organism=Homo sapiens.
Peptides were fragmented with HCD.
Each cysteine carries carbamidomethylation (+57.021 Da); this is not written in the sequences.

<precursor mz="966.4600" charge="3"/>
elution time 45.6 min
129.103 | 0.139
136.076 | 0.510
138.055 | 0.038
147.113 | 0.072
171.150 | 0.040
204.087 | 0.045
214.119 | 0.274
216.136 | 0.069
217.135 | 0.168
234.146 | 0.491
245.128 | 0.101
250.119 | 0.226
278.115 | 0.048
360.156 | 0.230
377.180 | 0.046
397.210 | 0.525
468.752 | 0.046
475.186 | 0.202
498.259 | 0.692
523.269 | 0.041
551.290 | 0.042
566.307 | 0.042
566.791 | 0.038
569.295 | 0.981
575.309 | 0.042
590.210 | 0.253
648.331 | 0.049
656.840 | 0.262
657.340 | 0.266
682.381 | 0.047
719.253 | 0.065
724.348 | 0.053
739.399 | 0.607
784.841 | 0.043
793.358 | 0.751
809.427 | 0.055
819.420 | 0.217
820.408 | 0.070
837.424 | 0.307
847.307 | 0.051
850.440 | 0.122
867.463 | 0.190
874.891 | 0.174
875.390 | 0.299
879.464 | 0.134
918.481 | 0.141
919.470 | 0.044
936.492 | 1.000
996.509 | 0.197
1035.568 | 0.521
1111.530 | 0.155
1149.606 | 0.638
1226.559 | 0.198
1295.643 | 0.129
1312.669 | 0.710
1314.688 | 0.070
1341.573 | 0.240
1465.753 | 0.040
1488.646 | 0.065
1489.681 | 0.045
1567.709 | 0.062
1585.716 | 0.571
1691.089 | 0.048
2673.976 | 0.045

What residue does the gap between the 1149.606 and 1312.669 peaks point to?
Between the peaks lies a gap of 163.063, matching tyrosine (Y), for which the residue mass is 163.063.

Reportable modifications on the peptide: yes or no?
No, none.

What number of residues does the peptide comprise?
Residues: 27.

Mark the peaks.
y1+ +K 147.113
y2+ +S 234.146
y3+ +Y 397.210
y4+ +T 498.259
y5+ +A 569.295
y6+ +L 682.381
y7+ +G 739.399
y8+ +Q 867.463
y9+ +E 996.509
y10+ +D 1111.530
y11+ +D 1226.559
y12+ +D 1341.573
y13+ +F 1488.646
y14+ +P 1585.716
y14++ 793.358
y15++ +Y 874.891
b5+ 523.269
b8+ +GGS 724.348
b9+ +L 837.424
b10+ +V 936.492
b10++ 468.752
b11+ +V 1035.568
b12+ +N 1149.606
b12++ 575.309
b13+ +Y 1312.669
b13++ 656.840
y1-H2O+ 129.103
y2-H2O+ 216.136
y5-H2O+ 551.290
y8-NH3+ 850.440
y14-H2O+ 1567.709
y14-NH3++ 784.841
b9-H2O+ 819.420
b9-NH3+ 820.408
b10-H2O+ 918.481
b10-NH3+ 919.470
b12-H2O++ 566.307
b12-NH3++ 566.791
b13-NH3+ 1295.643
b13-NH3++ 648.331
a3+ 245.128
a9+ 809.427
int VN 214.119
int NY-CO 250.119
int NY 278.115
int PFD 360.156
int VNY 377.180
int PFDD 475.186
int PFDDD 590.210
int PFDDDE 719.253
immonium Y 136.076
b13++ isotope 657.340
y15++ isotope 875.390

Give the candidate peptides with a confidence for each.
- SANLHGGSLVVNYPFDDDEQGLATYSK | high

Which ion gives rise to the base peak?
The peak at m/z 936.492 is assigned to b10+, which represents the first 10 residues (SANLHGGSLV), charge 1+.

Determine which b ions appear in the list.
b5, b8, b9, b10, b11, b12 and b13.

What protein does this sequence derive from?
Carboxypeptidase D (CPD, O75976), residues 667 to 693.